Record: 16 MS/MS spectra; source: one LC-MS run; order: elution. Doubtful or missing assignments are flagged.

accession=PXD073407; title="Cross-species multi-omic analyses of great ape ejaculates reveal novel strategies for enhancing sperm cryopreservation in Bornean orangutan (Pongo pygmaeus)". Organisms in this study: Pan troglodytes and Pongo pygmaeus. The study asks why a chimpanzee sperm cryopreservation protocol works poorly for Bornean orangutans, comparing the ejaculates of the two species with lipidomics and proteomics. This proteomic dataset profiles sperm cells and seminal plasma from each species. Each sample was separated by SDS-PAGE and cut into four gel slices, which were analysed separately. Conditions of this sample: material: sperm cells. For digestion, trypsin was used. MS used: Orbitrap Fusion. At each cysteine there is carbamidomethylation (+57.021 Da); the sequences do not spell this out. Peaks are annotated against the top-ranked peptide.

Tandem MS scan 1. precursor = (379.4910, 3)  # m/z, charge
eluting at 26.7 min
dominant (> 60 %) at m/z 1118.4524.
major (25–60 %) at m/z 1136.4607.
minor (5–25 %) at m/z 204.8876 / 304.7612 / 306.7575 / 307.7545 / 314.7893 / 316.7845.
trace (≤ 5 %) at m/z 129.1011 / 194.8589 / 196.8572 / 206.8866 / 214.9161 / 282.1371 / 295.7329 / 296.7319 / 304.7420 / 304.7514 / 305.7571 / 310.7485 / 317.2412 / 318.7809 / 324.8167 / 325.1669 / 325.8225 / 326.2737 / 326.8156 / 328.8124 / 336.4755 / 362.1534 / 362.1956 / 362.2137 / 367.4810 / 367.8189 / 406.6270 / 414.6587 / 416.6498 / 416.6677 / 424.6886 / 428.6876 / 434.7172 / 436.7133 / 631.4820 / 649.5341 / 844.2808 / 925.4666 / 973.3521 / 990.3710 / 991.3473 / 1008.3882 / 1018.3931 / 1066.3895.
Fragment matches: nothing assigned
Assignment: unidentified

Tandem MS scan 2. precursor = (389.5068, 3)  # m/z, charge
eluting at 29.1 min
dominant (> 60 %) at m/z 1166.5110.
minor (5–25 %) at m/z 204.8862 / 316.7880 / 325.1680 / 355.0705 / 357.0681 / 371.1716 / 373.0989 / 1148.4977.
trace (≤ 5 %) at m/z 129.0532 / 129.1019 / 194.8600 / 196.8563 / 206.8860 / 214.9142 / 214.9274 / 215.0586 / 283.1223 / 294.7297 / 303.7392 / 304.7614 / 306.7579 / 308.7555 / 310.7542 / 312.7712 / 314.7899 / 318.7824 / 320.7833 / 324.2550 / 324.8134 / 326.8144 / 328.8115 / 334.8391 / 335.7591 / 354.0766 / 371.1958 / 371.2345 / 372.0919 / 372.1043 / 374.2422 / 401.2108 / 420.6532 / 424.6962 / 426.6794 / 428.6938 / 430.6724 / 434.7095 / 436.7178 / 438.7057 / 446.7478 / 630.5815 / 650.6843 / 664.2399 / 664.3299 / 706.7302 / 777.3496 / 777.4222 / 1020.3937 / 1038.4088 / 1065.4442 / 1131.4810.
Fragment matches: 374.2422 = y4, 664.2399 = b5, 1020.3937 = b9, 129.1019 = y1-H2O, 1166.5110 = prec
Assignment: ERQPDEAVGK with a calcium ion in place of two protons (+37.947 Da) (unlocalised) (confidence 30%)

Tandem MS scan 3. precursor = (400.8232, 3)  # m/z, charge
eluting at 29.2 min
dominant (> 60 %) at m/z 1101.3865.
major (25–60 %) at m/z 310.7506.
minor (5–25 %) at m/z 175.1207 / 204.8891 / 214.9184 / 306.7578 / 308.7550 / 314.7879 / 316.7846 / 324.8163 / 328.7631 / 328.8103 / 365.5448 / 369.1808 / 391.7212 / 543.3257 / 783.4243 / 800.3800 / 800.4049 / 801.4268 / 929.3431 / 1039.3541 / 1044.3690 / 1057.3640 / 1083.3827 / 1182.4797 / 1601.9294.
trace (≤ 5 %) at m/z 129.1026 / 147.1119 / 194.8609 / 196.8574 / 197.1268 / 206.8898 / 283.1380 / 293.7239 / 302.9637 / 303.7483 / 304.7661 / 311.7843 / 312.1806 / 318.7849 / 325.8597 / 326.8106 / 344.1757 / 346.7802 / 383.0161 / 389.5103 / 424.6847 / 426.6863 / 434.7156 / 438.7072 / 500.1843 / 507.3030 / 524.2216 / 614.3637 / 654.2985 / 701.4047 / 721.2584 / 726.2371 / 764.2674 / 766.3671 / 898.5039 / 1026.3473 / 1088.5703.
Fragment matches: 175.1207 = y1, 312.1806 = y2, 929.3431 = y7, 1044.3690 = y8, 1101.3865 = y9, 726.2371 = b7, 1026.3473 = b9, 1083.3827 = y9-H2O, 129.1026 = a2
Assignment: VGDTEGEYHR, carrying a calcium ion in place of two protons (+37.947 Da) at an undetermined site (confidence 85%)

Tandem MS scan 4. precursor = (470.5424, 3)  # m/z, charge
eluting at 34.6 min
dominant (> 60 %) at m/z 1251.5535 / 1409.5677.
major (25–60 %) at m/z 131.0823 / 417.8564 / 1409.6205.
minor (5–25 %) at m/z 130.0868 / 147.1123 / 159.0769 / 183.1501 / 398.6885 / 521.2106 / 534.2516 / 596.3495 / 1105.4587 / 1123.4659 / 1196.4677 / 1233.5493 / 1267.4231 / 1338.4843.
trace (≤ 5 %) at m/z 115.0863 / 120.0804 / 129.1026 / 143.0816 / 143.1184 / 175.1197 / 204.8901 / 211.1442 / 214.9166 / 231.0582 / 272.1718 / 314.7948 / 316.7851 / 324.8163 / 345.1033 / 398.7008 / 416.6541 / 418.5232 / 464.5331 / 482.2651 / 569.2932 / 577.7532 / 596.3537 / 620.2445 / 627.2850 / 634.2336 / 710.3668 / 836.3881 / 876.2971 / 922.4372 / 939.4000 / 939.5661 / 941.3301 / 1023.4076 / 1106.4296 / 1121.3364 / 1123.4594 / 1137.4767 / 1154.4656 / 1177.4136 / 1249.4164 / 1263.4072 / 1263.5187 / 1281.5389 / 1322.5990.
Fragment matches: nothing assigned
Assignment: no reliable match

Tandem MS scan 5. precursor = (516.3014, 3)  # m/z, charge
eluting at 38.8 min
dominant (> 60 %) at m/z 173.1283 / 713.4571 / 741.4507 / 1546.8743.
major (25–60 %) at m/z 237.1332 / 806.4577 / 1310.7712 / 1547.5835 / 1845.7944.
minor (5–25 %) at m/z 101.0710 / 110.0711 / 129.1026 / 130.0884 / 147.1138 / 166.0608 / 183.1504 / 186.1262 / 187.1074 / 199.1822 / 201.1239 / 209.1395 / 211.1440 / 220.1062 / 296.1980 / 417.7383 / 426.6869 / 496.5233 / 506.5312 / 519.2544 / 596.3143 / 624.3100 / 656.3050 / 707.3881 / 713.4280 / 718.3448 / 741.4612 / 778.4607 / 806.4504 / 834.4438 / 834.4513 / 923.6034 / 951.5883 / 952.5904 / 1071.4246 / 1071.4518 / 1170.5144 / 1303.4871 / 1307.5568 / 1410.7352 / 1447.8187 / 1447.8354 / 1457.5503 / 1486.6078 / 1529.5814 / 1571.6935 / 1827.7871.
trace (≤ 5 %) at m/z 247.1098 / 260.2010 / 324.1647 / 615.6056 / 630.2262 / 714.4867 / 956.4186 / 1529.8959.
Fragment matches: 147.1138 = y1, 260.2010 = y2, 741.4507 = y7, 951.5883 = y9, 1310.7712 = y13, 1447.8187 = y14, 237.1332 = b2, 324.1647 = b3, 596.3143 = b6, 806.4504 = b8, 129.1026 = y1-H2O, 130.0884 = y1-NH3, 209.1395 = a2, 778.4607 = a8, 110.0711 = immonium H, 952.5904 = y9 M+1
Assignment: VHSSGKPIPAS(fo)VVLK (confidence 75%); alternatively VHSS(fo)GKPIPASVVLK (confidence 10%)
Same sequence; the site is what is uncertain.

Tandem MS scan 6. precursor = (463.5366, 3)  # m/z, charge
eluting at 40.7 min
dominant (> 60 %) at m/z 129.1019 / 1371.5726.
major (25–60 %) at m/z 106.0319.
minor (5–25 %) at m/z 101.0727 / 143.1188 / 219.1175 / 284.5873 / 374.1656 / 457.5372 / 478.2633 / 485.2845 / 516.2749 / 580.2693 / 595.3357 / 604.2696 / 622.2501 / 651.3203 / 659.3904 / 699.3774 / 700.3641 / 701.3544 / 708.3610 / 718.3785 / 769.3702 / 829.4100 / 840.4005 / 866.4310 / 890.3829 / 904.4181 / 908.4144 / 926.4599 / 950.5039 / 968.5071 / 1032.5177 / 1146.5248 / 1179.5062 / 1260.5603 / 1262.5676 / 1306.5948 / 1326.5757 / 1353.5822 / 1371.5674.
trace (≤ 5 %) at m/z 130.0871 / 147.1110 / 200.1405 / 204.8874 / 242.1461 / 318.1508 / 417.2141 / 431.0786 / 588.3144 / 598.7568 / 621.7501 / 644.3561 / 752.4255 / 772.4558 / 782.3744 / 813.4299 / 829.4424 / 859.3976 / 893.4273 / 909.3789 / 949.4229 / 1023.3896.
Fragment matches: 147.1110 = y1, 478.2633 = y4, 708.3610 = y6, 1146.5248 = y10, 1260.5603 = y11, 129.1019 = y1-H2O, 130.0871 = y1-NH3, 101.0727 = a1, 457.5372 = prec-H2O^3
Assignment: QNATDITEAM(ox)LK and a calcium ion in place of two protons (+37.947 Da), position not fixed by the fragments (confidence 40%)

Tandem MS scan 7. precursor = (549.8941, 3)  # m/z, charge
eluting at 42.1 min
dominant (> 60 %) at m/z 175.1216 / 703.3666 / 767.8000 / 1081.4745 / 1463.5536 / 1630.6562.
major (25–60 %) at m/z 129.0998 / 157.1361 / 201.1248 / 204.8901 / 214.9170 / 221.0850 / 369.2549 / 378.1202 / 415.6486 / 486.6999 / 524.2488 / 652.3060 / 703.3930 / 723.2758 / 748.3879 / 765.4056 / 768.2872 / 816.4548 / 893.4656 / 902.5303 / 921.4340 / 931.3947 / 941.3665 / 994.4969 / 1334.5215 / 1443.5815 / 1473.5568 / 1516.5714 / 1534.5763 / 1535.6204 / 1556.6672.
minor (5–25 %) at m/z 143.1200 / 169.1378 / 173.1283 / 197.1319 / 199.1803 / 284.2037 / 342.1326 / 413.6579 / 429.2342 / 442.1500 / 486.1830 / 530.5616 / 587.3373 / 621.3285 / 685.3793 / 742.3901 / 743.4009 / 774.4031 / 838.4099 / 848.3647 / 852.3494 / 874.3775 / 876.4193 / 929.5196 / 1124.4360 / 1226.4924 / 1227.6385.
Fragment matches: 175.1216 = y1, 524.2488 = y4, 652.3060 = y5, 1334.5215 = y10, 1463.5536 = y11, 1534.5763 = y12, 767.8000 = y12^2, 1124.4360 = b9, 1473.5568 = b12, 876.4193 = y7-NH3, 723.2758 = y11-H2O^2, 1516.5714 = y12-H2O, 157.1361 = a2
Assignment: LAECQDQLQGYER, carrying a calcium ion in place of two protons (+37.947 Da) at an undetermined site (confidence 90%)

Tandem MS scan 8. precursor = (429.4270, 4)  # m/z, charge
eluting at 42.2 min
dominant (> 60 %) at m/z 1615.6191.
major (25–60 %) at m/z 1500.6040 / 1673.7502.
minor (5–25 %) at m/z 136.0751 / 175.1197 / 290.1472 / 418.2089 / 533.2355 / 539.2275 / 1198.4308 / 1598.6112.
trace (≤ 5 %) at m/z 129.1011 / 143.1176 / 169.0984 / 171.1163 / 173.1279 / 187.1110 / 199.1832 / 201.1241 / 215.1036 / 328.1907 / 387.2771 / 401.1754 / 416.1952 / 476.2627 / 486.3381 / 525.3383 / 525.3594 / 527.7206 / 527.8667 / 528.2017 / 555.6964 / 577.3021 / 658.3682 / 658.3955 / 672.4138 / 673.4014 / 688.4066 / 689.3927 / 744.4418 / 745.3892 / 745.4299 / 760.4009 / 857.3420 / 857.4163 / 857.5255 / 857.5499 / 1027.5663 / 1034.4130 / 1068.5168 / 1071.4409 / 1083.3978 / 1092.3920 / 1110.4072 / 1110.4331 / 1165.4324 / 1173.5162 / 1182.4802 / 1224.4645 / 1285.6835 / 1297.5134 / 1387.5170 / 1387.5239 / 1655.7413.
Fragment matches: 175.1197 = y1, 290.1472 = y2, 418.2089 = y3, 533.2355 = y4, 1110.4072 = y9, 1224.4645 = y10, 1387.5170 = y11, 1500.6040 = y12, 1615.6191 = y13, 215.1036 = b2, 328.1907 = b3, 1182.4802 = b10, 1297.5134 = b11, 401.1754 = y3-NH3, 1092.3920 = y9-H2O, 1598.6112 = y13-NH3, 1165.4324 = b10-NH3, 187.1110 = a2, 136.0751 = immonium Y
Assignment: VDLYNPEGQQDQDR and a calcium ion in place of two protons (+37.947 Da), position not fixed by the fragments (confidence 90%)

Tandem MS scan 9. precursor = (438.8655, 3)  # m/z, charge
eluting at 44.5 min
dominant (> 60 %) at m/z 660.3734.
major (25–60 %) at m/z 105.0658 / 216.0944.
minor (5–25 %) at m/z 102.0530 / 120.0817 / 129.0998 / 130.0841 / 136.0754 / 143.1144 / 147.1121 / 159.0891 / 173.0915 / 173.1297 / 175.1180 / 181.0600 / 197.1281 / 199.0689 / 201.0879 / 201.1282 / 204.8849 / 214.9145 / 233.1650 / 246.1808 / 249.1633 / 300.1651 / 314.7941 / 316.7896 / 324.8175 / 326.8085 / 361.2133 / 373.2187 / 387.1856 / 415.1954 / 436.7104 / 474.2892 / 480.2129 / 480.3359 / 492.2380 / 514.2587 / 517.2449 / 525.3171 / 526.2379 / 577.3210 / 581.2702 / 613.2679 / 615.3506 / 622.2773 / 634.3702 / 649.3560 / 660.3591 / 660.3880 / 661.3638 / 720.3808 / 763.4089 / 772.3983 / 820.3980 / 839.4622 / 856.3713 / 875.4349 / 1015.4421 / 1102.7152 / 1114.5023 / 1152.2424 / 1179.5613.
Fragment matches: 147.1121 = y1, 1015.4421 = y8, 1114.5023 = y9, 622.2773 = y10^2, 201.0879 = b2, 130.0841 = y1-NH3, 613.2679 = y10-H2O^2, 173.0915 = a2, 102.0530 = immonium E
Assignment: AEVEAIM(ox)EQLK and a calcium ion in place of two protons (+37.947 Da), position not fixed by the fragments (confidence 35%)

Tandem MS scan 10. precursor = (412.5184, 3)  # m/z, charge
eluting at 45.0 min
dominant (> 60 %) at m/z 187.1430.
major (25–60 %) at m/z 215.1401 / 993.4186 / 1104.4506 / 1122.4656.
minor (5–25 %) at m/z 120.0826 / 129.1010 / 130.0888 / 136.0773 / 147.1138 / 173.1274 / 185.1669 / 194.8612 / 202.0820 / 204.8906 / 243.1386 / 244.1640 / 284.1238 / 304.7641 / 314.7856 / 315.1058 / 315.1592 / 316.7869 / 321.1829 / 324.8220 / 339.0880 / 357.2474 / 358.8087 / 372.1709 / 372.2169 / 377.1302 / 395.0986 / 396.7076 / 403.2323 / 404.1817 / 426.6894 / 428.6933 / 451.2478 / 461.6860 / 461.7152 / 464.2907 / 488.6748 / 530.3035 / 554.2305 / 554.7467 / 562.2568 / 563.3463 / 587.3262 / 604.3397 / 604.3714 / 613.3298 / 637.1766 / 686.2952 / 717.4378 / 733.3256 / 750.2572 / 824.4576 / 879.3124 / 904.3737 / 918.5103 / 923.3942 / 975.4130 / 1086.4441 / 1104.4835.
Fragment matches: 147.1138 = y1, 244.1640 = y2, 357.2474 = y3, 461.6860 = y8^2, 993.4186 = y9, 1122.4656 = y10, 243.1386 = b2, 750.2572 = b7, 879.3124 = b8, 129.1010 = y1-H2O, 130.0888 = y1-NH3, 904.3737 = y8-H2O, 975.4130 = y9-H2O, 1104.4506 = y10-H2O, 215.1401 = a2
Assignment: LEAPDADELPK with a calcium ion in place of two protons (+37.947 Da); the site is not settled (confidence 90%)

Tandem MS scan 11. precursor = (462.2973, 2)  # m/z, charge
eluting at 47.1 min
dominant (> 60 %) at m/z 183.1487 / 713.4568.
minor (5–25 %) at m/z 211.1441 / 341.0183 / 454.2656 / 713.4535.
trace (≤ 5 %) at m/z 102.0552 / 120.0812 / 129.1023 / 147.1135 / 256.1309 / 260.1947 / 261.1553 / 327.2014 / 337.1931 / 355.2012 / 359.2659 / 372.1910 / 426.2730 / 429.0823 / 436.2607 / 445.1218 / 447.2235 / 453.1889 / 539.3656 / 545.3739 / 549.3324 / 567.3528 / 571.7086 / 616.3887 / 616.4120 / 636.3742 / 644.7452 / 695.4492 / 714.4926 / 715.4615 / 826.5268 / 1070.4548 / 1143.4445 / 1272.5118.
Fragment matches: 147.1135 = y1, 260.1947 = y2, 359.2659 = y3, 545.3739 = y5, 616.4120 = y6, 713.4568 = y7, 826.5268 = y8, 211.1441 = b2, 129.1023 = y1-H2O, 695.4492 = y7-H2O, 183.1487 = a2, 256.1309 = int PAS, 355.2012 = int PASV, 454.2656 = int PASVV, 567.3528 = int PASVVL
Assignment: PIPASVVLK (confidence 99%)
Chemical formula: C44H78N10O11
Cleavages seen: 7 of 8
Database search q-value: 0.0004

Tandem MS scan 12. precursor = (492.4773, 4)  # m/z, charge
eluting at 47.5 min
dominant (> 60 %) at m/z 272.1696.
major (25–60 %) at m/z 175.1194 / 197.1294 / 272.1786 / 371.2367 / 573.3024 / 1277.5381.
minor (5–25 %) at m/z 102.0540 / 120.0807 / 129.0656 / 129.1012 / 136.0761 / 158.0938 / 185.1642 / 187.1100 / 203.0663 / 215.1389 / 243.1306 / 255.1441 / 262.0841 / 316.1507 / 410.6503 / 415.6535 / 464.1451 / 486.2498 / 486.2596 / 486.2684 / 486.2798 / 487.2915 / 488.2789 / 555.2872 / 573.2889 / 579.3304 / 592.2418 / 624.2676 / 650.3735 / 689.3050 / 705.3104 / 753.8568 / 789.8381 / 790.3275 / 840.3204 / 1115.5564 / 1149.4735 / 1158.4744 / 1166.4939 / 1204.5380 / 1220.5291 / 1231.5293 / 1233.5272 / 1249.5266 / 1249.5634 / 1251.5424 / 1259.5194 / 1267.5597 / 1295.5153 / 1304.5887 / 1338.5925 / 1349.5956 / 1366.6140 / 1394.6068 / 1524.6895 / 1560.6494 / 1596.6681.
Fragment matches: 175.1194 = y1, 272.1696 = y2, 371.2367 = y3, 486.2684 = y4, 573.3024 = y5, 1394.6068 = b13, 1596.6681 = b15, 158.0938 = y1-NH3, 255.1441 = y2-NH3, 555.2872 = y5-H2O, 486.2498 = y9-NH3^2, 1277.5381 = b12-H2O, 1366.6140 = a13, 102.0540 = immonium E
Assignment: EESPSLIGQQSTVSDVPR and a calcium ion in place of two protons (+37.947 Da), position not fixed by the fragments (confidence 40%)

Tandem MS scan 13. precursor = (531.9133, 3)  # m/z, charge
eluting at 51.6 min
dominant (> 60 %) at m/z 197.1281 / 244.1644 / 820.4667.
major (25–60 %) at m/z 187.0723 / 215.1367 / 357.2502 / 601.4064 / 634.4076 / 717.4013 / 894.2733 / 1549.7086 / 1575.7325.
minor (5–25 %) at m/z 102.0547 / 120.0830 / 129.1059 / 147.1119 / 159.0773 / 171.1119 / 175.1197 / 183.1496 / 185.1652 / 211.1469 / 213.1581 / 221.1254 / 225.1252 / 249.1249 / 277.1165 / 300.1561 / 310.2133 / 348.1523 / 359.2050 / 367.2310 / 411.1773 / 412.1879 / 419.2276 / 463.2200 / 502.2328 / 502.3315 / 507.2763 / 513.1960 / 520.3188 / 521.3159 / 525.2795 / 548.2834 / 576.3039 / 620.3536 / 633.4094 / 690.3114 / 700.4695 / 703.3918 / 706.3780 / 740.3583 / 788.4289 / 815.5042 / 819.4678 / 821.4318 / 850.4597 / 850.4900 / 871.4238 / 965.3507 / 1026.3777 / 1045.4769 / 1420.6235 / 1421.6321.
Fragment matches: 175.1197 = y1, 502.3315 = y4, 601.4064 = y5, 700.4695 = y6, 815.5042 = y7, 1421.6321 = y12, 894.2733 = b8
Assignment: ATDCVGHDVVTLLR plus a calcium ion in place of two protons (+37.947 Da), site not determined (confidence 40%)

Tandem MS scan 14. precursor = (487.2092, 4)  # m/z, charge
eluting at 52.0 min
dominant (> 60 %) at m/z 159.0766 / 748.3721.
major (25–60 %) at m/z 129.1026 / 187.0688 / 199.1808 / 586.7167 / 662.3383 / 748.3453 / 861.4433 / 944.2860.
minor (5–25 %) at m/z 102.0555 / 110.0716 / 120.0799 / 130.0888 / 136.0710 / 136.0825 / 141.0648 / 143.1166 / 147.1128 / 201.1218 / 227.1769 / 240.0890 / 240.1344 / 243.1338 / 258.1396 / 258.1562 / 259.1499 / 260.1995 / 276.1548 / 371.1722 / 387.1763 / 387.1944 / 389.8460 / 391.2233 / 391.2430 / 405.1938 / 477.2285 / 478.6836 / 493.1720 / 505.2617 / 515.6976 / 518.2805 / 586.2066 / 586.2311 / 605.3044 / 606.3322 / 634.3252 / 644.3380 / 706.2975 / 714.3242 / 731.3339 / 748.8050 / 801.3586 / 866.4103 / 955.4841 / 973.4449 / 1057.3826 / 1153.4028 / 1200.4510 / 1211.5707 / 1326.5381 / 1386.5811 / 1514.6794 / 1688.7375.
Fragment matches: 147.1128 = y1, 276.1548 = y2, 405.1938 = y3, 518.2805 = y4, 605.3044 = y5, 662.3383 = y6, 714.3242 = y13^2, 1514.6794 = y14, 801.3586 = y15^2, 1688.7375 = y16, 187.0688 = b2, 944.2860 = b10, 1057.3826 = b11, 129.1026 = y1-H2O, 130.0888 = y1-NH3, 387.1944 = y3-H2O, 1153.4028 = b12-H2O, 159.0766 = a2, 102.0555 = immonium E
Assignment: DAASSSSEGNLNLGSLEEK + a calcium ion in place of two protons (+37.947 Da) (site open) (confidence 90%)

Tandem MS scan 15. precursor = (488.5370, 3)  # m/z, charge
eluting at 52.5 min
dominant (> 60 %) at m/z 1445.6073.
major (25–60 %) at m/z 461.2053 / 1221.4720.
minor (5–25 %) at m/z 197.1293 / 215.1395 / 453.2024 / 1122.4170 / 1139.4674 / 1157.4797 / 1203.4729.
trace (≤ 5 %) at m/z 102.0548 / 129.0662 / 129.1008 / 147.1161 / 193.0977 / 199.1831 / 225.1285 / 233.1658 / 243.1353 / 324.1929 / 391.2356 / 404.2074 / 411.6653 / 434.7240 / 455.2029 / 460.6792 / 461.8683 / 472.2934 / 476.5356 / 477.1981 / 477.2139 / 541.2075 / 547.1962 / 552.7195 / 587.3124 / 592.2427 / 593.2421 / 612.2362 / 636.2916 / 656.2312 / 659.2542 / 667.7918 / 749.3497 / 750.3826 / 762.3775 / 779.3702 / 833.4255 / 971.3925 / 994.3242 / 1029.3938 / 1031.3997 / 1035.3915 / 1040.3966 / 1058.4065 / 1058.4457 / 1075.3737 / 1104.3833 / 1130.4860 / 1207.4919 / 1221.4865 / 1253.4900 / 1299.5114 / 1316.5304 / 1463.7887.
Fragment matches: 147.1161 = y1, 541.2075 = y4, 460.6792 = y7^2, 1035.3915 = y8, 1122.4170 = y9, 1221.4865 = y10, 667.7918 = y11^2, 243.1353 = b2, 477.2139 = y4-CH4SO, 971.3925 = y8-CH4SO, 1104.3833 = y9-H2O, 1203.4729 = y10-H2O, 1316.5304 = y11-H2O, 225.1285 = b2-H2O, 324.1929 = b3-H2O, 1299.5114 = b11-H2O, 102.0548 = a1, 215.1395 = a2
Assignment: EIVSDLIDSCM(ox)K with a calcium ion in place of two protons (+37.947 Da) (unlocalised) (confidence 90%)

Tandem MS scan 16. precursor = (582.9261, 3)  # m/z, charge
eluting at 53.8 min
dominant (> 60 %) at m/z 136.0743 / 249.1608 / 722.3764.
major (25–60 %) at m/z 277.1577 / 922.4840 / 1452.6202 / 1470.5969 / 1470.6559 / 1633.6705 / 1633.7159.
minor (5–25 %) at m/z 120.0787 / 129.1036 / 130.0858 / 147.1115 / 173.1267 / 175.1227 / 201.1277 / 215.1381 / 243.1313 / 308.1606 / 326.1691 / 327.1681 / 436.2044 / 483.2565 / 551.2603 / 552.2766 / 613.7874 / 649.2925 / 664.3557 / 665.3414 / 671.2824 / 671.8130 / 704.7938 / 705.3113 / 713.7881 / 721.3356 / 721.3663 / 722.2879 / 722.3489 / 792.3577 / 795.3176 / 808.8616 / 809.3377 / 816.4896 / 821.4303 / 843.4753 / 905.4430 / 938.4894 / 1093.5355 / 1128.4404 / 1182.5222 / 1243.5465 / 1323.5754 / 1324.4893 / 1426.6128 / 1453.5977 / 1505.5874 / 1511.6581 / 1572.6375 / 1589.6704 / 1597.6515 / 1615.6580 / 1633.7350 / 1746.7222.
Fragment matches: nothing assigned
Assignment: unidentified